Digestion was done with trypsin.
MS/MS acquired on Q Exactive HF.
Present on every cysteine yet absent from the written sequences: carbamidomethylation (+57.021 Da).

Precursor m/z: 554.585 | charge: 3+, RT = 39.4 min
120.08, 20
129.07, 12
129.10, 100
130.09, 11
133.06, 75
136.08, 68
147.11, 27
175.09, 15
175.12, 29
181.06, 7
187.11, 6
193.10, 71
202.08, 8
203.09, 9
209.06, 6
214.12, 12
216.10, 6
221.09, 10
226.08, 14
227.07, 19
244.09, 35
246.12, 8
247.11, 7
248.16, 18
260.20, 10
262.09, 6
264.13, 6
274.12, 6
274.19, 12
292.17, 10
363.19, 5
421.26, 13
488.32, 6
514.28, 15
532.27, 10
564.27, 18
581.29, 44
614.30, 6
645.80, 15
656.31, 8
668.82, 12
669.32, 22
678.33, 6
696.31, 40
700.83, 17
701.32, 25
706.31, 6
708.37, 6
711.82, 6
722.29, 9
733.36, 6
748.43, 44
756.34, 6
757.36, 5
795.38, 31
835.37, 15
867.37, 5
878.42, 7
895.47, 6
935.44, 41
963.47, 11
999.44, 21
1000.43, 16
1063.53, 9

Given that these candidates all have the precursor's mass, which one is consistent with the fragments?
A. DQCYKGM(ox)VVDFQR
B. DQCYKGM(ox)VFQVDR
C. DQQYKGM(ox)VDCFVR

Best fit: C

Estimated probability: 99%
What each peak is: 136.08 imm Y; 581.29 y4; 935.44 y8-64; 696.31 y5; 244.09 b2; 795.38 y6; 175.12 y1; 701.32 y11-17^2+; 999.44 y8; 120.08 imm F; 227.07 b2-17; 564.27 y9^2+; 700.83 y11-18^2+; 645.80 y10^2+; 226.08 b2-18; 421.26 y3; 274.19 y2; 532.27 y9-64^2+; 1063.53 y9-64; 878.42 y7-64; 216.10 a2; 867.37 b7